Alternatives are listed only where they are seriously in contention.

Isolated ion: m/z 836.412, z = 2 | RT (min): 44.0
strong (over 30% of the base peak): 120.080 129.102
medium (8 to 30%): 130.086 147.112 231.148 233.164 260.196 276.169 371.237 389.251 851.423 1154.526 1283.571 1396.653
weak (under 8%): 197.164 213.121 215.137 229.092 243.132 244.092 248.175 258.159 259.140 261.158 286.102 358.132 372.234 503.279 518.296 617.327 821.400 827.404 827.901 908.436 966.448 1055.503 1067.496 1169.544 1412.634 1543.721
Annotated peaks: 129.102 y1-H2O, 120.080 imm F, 147.112 y1, 1154.526 y10, 1396.653 y12, 130.086 y1-NH3, 260.196 y2, 851.423 y7, 233.164 internal-FL-CO, 276.169 b2, 389.251 b3, 258.159 b2-H2O, 827.901 parent-NH3++, 1543.721 y13, 821.400 b7, 1067.496 y9, 261.158 internal-FL, 503.279 y4, 617.327 y5, 966.448 y8, 229.092 internal-NN, 244.092 internal-NE, 518.296 b4, 243.132 internal-LE, 358.132 internal-NNE, 215.137 internal-LE-CO, 248.175 a2, 259.140 b2-NH3, 827.404 parent-H2O++, 1412.634 b12, 1055.503 b9, 908.436 b8, 1169.544 b10
Best candidate: KFLESTDSFNNELK
Confidence in the match: confident
Modified residues: none; Formula: C74H114N18O26; Monoisotopic mass: 1670.8152 Da; Explained intensity: 87%; Bonds covered: 12 of 13; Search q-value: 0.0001; Protein: SWI/SNF-related matrix-associated actin-dependent regulator of chromatin subfamily E member 1 (SMARCE1, Q969G3); Position in protein: 258-271; Species: Homo sapiens; Precursor neutral mass: 1670.809 Da; Residues whose order the peaks leave open: N11-E12

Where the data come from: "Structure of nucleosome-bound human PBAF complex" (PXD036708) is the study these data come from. Taxon: Homo sapiens. PBAF (expressed in Expi293F cells) mixed 1:1 with acetylated nucleosome plus ADP-BeF3, cross-linked with DSS, acetone precipitated, reduced, alkylated, trypsin digested, C18 desalted; EASY-nLC, Q Exactive DDA, pLink2 analysis. Experimental condition: strain: Expi293F; material: purified recombinant PBAF complex bound to acetylated nucleosome; treatment: DSS cross-linking with ADP-BeF3. Digest: trypsin. Fragment spectra were generated by HCD and measured on Q Exactive.